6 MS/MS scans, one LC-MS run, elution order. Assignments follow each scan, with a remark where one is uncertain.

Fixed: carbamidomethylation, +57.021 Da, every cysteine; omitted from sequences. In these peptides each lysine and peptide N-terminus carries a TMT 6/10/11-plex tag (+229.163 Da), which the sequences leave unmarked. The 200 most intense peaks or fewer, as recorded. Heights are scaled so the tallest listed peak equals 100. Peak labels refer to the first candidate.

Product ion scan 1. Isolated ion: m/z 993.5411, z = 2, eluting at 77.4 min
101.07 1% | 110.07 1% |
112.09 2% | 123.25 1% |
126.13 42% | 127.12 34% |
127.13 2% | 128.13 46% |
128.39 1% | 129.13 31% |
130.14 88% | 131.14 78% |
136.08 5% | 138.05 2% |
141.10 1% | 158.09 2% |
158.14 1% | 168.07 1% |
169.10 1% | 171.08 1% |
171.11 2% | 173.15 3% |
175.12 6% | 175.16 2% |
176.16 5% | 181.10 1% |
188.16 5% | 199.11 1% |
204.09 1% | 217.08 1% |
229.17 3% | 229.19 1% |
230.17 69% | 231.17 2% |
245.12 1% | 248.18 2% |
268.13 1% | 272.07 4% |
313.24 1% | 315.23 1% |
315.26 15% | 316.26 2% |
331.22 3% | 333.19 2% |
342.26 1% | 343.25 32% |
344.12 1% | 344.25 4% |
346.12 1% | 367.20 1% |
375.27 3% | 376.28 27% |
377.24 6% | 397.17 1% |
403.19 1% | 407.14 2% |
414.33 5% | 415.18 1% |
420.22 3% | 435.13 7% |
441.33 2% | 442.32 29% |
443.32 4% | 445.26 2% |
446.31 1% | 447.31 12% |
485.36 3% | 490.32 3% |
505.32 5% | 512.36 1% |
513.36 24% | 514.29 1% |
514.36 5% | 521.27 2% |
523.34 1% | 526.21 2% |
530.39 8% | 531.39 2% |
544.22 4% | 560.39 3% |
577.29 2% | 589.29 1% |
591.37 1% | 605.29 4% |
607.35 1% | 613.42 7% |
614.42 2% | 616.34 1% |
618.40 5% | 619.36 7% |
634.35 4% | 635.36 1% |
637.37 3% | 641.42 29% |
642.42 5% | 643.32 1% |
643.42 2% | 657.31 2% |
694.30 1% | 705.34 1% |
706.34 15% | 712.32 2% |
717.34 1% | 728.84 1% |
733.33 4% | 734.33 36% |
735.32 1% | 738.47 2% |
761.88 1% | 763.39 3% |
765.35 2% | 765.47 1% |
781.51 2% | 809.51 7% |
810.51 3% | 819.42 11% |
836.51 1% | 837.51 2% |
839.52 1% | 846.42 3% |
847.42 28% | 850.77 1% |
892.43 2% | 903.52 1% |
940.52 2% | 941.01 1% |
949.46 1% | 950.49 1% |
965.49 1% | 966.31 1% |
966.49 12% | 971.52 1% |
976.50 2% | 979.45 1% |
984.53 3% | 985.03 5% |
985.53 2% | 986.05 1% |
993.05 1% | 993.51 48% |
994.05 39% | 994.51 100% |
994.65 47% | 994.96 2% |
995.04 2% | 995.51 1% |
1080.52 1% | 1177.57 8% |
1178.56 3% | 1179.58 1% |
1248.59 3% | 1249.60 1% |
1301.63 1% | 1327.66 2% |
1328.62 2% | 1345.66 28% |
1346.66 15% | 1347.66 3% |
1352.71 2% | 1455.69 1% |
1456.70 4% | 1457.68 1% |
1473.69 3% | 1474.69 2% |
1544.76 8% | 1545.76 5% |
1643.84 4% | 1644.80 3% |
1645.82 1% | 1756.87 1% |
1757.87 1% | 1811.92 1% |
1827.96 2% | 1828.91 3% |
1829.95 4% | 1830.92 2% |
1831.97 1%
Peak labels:
y1	175.12
y3	333.19
y4	420.22
y5	521.27
y6	634.35
y7	763.39
y8	892.43
y10	1080.52
y11	1177.57
y11²⁺	589.29
y13	1345.66
y15	1544.76
b1	343.25
b2	442.32
b3	513.36
b4	641.42
b5	738.47
b6	809.51
b11	1352.71
y1-NH3	158.09
y2-NH3	245.12
y4-NH3	403.19
y6-H2O	616.34
y13-H2O	1327.66
y13-NH3	1328.62
y14-NH3	1456.70
a1	315.26
a2	414.33
a3	485.36
a4	613.42
a6	781.51
parent-H2O²⁺	984.53
parent-NH3²⁺	985.03
SEE internal	346.12
PAPT internal	367.20
PTSE internal	415.18
PTSEE internal	544.22
PTSEEL internal	657.31
imm Q	101.07
imm R-NH3	112.09
tag ion	230.17
reporter ion	126.13
reporter ion	127.12
reporter ion	127.13
reporter ion	128.13
reporter ion	129.13
reporter ion	130.14
reporter ion	131.14
tag ion isotope	231.17
a1 isotope	316.26
b1 isotope	344.25
b2 isotope	443.32
b3 isotope	514.36
y6 isotope	635.36
b4 isotope	642.42
b4 2nd isotope	643.42
b6 isotope	810.51
parent-NH3²⁺ isotope	985.53
y11 isotope	1178.56
y11 2nd isotope	1179.58
y13 isotope	1346.66
y13 2nd isotope	1347.66
y15 isotope	1545.76
Best hit: LVAQPAPTSEELTSASR, 99%
Molecular formula: C82[13C]4H145N22[15N]O30

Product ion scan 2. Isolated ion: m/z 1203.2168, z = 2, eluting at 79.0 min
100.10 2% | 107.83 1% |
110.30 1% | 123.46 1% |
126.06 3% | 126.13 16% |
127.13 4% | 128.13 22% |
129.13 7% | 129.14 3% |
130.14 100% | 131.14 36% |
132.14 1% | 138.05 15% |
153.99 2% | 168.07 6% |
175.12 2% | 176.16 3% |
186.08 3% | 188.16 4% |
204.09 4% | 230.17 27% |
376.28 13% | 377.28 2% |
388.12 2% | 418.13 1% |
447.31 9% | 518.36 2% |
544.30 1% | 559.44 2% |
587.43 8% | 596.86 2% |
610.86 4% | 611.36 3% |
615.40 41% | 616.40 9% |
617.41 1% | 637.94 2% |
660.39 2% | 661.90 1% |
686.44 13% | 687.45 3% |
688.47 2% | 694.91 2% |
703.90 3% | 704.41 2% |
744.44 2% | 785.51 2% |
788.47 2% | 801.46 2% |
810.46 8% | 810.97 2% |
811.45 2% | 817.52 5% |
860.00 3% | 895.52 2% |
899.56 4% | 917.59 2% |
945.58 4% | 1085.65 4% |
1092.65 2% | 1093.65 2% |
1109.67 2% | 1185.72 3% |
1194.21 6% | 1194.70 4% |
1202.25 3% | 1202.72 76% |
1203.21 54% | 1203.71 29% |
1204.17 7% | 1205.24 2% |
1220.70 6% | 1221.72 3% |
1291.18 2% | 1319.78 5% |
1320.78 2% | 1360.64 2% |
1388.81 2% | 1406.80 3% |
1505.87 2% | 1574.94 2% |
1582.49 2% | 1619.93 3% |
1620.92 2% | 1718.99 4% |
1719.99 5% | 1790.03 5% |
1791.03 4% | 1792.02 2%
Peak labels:
y1	376.28
y2	447.31
y3	518.36
y4	615.40
y5	686.44
y6	785.51
y7	899.56
y9	1085.65
b1	587.43
b2	688.47
b3	817.52
b4	945.58
b5	1092.65
b6	1220.70
b7	1319.78
b8	1406.80
b8²⁺	703.90
b9	1505.87
b10	1619.93
b10²⁺	810.46
b11	1718.99
b11²⁺	860.00
b12	1790.03
b12²⁺	895.52
b8-H2O	1388.81
b9-H2O²⁺	744.44
b10-H2O²⁺	801.46
a1	559.44
parent-NH3²⁺	1194.21
parent²⁺	1202.72
tag ion	230.17
reporter ion	126.13
reporter ion	127.13
reporter ion	128.13
reporter ion	129.13
reporter ion	129.14
reporter ion	130.14
reporter ion	131.14
reporter ion isotope	132.14
y1 isotope	377.28
y4 isotope	616.40
y4 2nd isotope	617.41
y5 isotope	687.45
b8²⁺ isotope	704.41
b5 isotope	1093.65
parent-NH3²⁺ isotope	1194.70
b7 isotope	1320.78
b11 isotope	1719.99
b12 isotope	1791.03
b12 2nd isotope	1792.02
Best hit: KTEQFQVSVNVAPAAK via the M+1 peak, 99%
Molecular formula: C100[13C]12H185N24[15N]3O30

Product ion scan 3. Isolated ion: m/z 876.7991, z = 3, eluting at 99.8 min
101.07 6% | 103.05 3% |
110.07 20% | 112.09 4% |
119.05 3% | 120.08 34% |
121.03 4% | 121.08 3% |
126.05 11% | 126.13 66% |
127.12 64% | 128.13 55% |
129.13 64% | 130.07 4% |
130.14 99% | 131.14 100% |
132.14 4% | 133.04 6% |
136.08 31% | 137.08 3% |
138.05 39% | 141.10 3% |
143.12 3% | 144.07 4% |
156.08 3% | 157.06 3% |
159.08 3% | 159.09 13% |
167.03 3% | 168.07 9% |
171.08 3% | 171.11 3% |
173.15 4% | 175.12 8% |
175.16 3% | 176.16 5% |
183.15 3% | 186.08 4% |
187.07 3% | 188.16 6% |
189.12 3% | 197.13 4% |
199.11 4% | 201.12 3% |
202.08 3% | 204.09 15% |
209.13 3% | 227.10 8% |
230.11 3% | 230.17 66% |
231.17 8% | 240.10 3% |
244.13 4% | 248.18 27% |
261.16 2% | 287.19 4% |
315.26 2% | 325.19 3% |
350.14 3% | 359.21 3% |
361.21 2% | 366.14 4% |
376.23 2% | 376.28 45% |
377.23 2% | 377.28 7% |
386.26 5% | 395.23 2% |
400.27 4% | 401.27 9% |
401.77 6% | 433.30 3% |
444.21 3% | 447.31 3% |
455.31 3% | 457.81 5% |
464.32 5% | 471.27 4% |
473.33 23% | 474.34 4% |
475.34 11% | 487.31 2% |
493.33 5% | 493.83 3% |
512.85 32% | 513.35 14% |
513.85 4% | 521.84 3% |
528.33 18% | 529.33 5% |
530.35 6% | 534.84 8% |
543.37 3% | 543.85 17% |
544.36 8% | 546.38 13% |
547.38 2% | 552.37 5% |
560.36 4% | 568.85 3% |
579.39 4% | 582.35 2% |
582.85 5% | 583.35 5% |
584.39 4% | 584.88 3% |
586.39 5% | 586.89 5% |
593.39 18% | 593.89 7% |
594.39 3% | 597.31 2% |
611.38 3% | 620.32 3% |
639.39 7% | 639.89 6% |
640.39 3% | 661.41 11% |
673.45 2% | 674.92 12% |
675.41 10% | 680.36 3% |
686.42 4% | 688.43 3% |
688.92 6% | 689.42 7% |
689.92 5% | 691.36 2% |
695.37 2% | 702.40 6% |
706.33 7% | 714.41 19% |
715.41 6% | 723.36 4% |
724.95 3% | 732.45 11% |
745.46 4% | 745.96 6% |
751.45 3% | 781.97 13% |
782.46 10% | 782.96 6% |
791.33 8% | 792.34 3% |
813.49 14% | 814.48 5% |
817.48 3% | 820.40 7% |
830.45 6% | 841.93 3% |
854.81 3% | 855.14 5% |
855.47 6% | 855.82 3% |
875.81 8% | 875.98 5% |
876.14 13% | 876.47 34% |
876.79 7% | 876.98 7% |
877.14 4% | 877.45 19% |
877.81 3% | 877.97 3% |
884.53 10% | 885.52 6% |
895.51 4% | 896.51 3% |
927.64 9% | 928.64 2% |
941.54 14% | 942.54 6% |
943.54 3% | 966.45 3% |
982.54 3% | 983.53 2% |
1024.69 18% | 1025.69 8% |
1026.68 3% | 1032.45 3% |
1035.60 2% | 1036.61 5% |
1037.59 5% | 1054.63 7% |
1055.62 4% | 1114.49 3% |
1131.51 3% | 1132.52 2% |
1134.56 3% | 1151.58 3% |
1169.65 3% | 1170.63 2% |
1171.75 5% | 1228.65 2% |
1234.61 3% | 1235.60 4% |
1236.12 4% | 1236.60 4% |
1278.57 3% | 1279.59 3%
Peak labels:
y1	376.28
y2	475.34
y3	546.38
y4	661.41
y5	732.45
y6	895.51
y7	982.54
y9	1170.63
b1	287.19
b2	400.27
b3	528.33
b4	714.41
b5	813.49
b6	884.53
b7	941.54
b8	1054.63
b9	1169.65
y10-H2O²⁺	620.32
b8-H2O	1036.61
b8-NH3	1037.59
a4	686.42
SGG internal	202.08
YAD internal	350.14
imm Q	101.07
imm Y	136.08
imm W	159.09
tag ion	230.17
reporter ion	126.13
reporter ion	127.12
reporter ion	128.13
reporter ion	129.13
reporter ion	130.14
reporter ion	131.14
reporter ion isotope	132.14
imm Y isotope	137.08
tag ion isotope	231.17
y1 isotope	377.28
b3 isotope	529.33
y3 isotope	547.38
b4 isotope	715.41
b5 isotope	814.48
y6 isotope	896.51
b7 isotope	942.54
b7 2nd isotope	943.54
y7 isotope	983.53
Best hit: GLQWVAGIN[+0.9840]SGGSSTSYADAVK via the M+1 peak, 90%
Molecular formula: C110[13C]8H185N27[15N]2O38

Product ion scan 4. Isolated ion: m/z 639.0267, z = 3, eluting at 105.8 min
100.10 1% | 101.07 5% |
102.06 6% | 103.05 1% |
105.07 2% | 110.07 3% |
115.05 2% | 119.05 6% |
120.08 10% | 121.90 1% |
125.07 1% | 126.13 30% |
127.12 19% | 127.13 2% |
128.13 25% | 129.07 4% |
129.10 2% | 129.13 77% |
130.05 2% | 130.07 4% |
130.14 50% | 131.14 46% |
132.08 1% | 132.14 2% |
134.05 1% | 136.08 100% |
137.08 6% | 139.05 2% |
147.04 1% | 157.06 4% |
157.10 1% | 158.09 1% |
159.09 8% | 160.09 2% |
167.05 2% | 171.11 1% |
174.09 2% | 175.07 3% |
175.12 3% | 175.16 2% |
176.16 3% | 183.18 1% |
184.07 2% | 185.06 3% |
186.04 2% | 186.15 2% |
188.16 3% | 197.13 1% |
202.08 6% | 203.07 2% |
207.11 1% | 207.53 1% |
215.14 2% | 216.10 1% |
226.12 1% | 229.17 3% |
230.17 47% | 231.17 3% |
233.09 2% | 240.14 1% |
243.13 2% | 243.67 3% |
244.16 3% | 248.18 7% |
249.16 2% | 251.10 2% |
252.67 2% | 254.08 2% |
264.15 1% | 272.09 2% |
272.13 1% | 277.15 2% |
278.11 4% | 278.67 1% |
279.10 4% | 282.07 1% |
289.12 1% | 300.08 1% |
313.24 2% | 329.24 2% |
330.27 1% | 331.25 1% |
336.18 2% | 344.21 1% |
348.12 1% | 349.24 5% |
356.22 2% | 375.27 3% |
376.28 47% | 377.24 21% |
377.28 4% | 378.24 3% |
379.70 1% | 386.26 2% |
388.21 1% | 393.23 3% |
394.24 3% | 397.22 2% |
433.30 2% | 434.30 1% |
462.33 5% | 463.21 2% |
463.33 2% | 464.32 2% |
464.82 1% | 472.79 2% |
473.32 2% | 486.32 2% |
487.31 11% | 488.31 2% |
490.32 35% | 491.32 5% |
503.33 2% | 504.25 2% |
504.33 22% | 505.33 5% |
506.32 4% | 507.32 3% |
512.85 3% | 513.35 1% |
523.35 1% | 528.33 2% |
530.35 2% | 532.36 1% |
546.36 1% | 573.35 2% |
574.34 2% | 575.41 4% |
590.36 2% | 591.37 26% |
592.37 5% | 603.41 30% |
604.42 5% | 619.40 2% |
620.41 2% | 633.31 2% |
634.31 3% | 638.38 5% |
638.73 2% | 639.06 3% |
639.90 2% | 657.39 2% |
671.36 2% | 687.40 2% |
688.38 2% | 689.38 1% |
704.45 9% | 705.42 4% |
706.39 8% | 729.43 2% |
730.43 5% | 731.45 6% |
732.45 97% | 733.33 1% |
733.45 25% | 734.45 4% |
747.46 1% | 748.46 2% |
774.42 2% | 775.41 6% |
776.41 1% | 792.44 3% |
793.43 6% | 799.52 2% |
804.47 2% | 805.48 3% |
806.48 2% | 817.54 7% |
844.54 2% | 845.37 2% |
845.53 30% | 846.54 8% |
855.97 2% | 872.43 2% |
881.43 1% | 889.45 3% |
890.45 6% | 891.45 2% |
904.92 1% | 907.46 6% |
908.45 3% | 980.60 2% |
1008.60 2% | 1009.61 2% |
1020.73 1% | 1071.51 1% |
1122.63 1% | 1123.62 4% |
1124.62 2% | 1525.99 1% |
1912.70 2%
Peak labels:
y1	376.28
y2	504.33
y2²⁺	252.67
y3	591.37
y4	705.42
y5	792.44
y6	907.46
b1	377.24
b2	490.32
b3	603.41
b4	732.45
b5	845.53
b6	1008.60
b7	1123.62
y2-H2O	486.32
y2-NH3	487.31
y2-NH3²⁺	244.16
y3-H2O	573.35
y3-NH3	574.34
y4-H2O	687.40
y4-NH3	688.38
y5-NH3	775.41
y5-NH3²⁺	388.21
y6-H2O	889.45
y6-NH3	890.45
a1	349.24
a2	462.33
a3	575.41
a4	704.45
a5	817.54
a6	980.60
SN-CO internal	174.09
N[+0.9840]S-CO internal	175.07
SN-H2O internal	184.07
N[+0.9840]S-H2O internal	185.06
SN internal	202.08
N[+0.9840]S internal	203.07
LE-CO internal	215.14
SQ internal	216.10
LE internal	243.13
IY-CO internal	249.16
YN[+0.9840]-CO internal	251.10
IY internal	277.15
YN[+0.9840] internal	279.10
SNS internal	289.12
LLE internal	356.22
imm Q	101.07
imm E	102.06
imm F	120.08
imm Y	136.08
tag ion	230.17
reporter ion	126.13
reporter ion	127.12
reporter ion	127.13
reporter ion	128.13
reporter ion	129.13
reporter ion	130.14
reporter ion	131.14
reporter ion isotope	132.14
imm Y isotope	137.08
tag ion isotope	231.17
y1 isotope	377.28
b1 isotope	378.24
a2 isotope	463.33
y2-NH3 isotope	488.31
b2 isotope	491.32
y2 isotope	505.33
y3 isotope	592.37
b4 isotope	733.45
b4 2nd isotope	734.45
y5-NH3 isotope	776.41
b5 isotope	846.54
y6-NH3 isotope	891.45
b6 isotope	1009.61
b7 isotope	1124.62
Best hit: FLLEIYN[+0.9840]SNSQK, 70%; alternatively FLLEIYNSN[+0.9840]SQK, 25%
The peaks do not settle the modification site.

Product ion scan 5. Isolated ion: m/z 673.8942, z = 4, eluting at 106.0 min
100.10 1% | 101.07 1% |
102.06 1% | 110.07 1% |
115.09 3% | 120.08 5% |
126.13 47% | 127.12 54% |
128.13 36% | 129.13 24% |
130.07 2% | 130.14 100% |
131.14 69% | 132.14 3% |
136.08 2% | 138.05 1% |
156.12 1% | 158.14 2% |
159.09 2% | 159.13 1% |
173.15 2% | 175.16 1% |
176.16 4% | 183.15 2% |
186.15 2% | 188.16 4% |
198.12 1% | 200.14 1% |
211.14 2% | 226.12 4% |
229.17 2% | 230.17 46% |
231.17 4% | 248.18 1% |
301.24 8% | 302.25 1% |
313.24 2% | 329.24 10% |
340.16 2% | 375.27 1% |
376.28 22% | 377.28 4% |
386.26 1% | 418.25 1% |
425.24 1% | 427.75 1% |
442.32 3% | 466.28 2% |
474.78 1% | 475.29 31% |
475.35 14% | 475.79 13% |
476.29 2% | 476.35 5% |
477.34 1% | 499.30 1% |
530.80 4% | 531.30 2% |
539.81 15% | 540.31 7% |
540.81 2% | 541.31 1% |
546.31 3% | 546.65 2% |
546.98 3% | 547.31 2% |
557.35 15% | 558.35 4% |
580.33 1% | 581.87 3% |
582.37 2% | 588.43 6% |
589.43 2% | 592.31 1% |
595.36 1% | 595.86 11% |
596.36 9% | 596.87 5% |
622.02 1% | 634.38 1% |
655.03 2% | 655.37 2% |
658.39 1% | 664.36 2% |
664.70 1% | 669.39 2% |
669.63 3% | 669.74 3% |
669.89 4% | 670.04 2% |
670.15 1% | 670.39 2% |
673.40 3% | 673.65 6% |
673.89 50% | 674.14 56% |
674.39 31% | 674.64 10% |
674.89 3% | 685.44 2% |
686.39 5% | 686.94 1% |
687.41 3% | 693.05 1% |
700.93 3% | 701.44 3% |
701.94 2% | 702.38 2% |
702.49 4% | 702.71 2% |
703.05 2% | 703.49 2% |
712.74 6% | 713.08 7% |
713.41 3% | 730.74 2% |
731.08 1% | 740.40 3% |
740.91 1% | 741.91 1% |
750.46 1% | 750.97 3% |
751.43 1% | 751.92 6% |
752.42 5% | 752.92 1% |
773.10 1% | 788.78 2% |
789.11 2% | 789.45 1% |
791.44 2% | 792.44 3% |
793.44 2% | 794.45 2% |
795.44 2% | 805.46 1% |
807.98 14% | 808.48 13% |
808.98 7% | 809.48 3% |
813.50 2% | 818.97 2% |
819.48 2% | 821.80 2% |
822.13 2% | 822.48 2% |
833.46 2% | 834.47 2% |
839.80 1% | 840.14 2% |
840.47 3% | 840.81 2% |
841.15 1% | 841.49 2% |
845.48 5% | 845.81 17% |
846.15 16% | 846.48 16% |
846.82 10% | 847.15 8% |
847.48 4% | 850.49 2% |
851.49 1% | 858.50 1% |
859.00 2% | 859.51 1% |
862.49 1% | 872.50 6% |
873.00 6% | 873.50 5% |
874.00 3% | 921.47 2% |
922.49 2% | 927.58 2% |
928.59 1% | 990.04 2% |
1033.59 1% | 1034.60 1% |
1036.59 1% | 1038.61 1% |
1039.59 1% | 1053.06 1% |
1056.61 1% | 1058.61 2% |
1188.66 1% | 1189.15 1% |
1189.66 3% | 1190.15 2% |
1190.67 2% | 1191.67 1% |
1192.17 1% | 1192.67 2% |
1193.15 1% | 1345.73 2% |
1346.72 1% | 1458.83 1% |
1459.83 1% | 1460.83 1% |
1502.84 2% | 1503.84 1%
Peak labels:
y1	376.28
y2	475.35
y3	588.43
y6	927.58
y7²⁺	539.81
y11	1502.84
y11²⁺	751.92
y14³⁺	712.74
y16³⁺	788.78
b1	329.24
b2	442.32
b3	557.35
b4	686.39
b5	833.46
b6²⁺	595.86
b8²⁺	700.93
b9²⁺	750.46
b10²⁺	807.98
b14²⁺	1053.06
y5-NH3	813.50
y7-H2O²⁺	530.80
a1	301.24
a4	658.39
parent-H2O⁴⁺	669.39
parent⁴⁺	673.89
PL-CO internal	183.15
PQ-CO internal	198.12
PL internal	211.14
PQ internal	226.12
PQN internal	340.16
PLVD internal	425.24
EFK internal	634.38
imm Q	101.07
imm E	102.06
imm F	120.08
tag ion	230.17
reporter ion	126.13
reporter ion	127.12
reporter ion	128.13
reporter ion	129.13
reporter ion	130.14
reporter ion	131.14
reporter ion isotope	132.14
tag ion isotope	231.17
a1 isotope	302.25
y1 isotope	377.28
y2 isotope	476.35
y7-H2O²⁺ isotope	531.30
y7²⁺ isotope	540.31
y7²⁺ 2nd isotope	540.81
b3 isotope	558.35
y3 isotope	589.43
b6²⁺ isotope	596.36
b6²⁺ 2nd isotope	596.87
parent⁴⁺ isotope	674.14
parent⁴⁺ 2nd isotope	674.39
parent⁴⁺ 3rd isotope	674.64
y14³⁺ isotope	713.08
y14³⁺ 2nd isotope	713.41
y11²⁺ isotope	752.42
y11²⁺ 2nd isotope	752.92
y16³⁺ isotope	789.11
y16³⁺ 2nd isotope	789.45
b10²⁺ isotope	808.48
b10²⁺ 2nd isotope	808.98
b10²⁺ 3rd isotope	809.48
b5 isotope	834.47
y6 isotope	928.59
y11 isotope	1503.84
Best hit: VLDEFKPLVDEPQNLVK plus a sodium ion in place of a proton (+21.982 Da), site not determined, 90%

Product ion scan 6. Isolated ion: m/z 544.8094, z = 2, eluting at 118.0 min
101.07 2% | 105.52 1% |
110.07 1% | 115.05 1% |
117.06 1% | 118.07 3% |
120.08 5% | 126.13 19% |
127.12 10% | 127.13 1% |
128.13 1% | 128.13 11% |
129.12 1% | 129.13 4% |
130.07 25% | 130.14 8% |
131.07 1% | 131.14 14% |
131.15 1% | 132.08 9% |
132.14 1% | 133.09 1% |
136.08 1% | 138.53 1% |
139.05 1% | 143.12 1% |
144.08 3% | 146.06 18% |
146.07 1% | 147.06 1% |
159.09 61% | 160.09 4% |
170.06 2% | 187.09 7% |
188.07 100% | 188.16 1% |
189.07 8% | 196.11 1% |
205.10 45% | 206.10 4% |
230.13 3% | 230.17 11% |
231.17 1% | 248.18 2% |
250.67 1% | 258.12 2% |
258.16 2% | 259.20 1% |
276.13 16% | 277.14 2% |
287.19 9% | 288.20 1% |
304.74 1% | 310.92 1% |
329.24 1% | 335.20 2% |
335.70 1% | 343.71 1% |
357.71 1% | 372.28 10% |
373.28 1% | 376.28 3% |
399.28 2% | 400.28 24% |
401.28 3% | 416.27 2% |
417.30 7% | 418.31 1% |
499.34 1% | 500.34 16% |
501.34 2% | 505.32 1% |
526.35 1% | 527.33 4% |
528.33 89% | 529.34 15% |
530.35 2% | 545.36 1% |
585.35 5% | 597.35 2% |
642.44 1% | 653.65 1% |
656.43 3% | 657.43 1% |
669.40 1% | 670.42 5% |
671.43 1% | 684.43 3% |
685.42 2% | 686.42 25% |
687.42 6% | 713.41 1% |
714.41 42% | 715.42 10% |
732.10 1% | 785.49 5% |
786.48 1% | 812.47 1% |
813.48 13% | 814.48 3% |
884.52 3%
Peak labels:
y1	205.10
y2	276.13
b1	287.19
b2	400.28
b3	528.33
b4	714.41
b5	813.48
b6	884.52
y1-H2O	187.09
y2-H2O	258.12
a1	259.20
a2	372.28
a3	500.34
a4	686.42
a5	785.49
imm Q	101.07
imm W	159.09
tag ion	230.17
reporter ion	126.13
reporter ion	127.12
reporter ion	127.13
reporter ion	128.13
reporter ion	128.13
reporter ion	129.13
reporter ion	130.14
reporter ion	131.14
reporter ion	131.15
reporter ion isotope	132.14
imm W isotope	160.09
y1 isotope	206.10
tag ion isotope	231.17
y2 isotope	277.14
b1 isotope	288.20
a2 isotope	373.28
b2 isotope	401.28
a3 isotope	501.34
b3 isotope	529.34
a4 isotope	687.42
b4 isotope	715.42
b5 isotope	814.48
Best hit: GLQWVAW, 99%
Molecular formula: C51[13C]4H78N11[15N]O11

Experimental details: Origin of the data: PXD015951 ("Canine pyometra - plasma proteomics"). The biological material was derived from Canis lupus familiaris. Experimental condition: material: blood plasma. Proteins were proteolysed with trypsin. Spectra from Q Exactive Plus.